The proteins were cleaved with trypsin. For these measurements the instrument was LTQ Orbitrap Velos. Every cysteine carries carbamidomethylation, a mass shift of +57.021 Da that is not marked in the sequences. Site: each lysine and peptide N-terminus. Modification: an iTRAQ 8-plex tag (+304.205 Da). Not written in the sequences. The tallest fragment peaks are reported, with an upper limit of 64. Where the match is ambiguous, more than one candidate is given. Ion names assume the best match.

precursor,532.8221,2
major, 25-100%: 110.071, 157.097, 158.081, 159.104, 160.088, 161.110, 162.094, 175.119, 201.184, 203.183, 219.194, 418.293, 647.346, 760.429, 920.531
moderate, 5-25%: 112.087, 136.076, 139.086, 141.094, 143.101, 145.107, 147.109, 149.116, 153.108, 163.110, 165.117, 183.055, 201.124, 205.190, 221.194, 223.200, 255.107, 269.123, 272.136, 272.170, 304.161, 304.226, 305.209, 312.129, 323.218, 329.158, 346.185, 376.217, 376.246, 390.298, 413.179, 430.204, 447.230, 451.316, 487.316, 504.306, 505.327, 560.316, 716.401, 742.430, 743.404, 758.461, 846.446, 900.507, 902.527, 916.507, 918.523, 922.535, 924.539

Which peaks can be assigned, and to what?
175.119 (y1), 346.185 (y3), 447.230 (y4), 560.316 (y5), 647.346 (y6), 418.293 (b1), 505.327 (b2), 272.136 (y2-NH3), 329.158 (y3-NH3), 430.204 (y4-NH3), 487.316 (b2-H2O), 758.461 (b5-H2O), 390.298 (a1), 112.087 (imm R-NH3)

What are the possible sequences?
{"LSLTGNR": 0.98}